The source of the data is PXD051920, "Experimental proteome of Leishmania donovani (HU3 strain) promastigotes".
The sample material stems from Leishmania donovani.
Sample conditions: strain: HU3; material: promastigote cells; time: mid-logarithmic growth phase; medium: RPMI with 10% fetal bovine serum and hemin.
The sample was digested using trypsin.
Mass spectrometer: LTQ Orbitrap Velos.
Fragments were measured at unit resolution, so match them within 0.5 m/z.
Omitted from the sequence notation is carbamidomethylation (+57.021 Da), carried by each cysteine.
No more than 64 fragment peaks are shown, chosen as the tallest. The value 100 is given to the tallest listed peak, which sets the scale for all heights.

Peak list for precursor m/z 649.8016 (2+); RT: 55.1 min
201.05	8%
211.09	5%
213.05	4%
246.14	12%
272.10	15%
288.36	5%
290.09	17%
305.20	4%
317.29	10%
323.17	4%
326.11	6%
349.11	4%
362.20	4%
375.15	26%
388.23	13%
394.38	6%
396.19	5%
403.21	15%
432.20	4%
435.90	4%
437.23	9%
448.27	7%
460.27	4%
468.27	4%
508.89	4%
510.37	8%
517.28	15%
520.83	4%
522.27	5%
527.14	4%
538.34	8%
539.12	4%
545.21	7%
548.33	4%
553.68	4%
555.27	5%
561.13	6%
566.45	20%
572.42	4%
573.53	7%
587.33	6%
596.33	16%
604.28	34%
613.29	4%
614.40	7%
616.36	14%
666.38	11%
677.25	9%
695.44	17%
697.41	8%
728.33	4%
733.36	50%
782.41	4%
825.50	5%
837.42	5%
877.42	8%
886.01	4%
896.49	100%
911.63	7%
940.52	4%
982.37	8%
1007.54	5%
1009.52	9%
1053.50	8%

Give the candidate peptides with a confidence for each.
* SSDIYESEAAAR (near certain)

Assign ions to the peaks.
246.14 is y2; 272.10 is b3-H2O; 290.09 is b3; 317.29 is y3; 375.15 is a4; 388.23 is y4; 403.21 is b4; 517.28 is y5; 538.34 is a5; 548.33 is b5-H2O; 566.45 is b5; 587.33 is y6-NH3; 604.28 is y6; 677.25 is b6-H2O; 695.44 is b6; 733.36 is y7; 782.41 is b7; 896.49 is y8; 982.37 is b9; 1009.52 is y9; 1053.50 is b10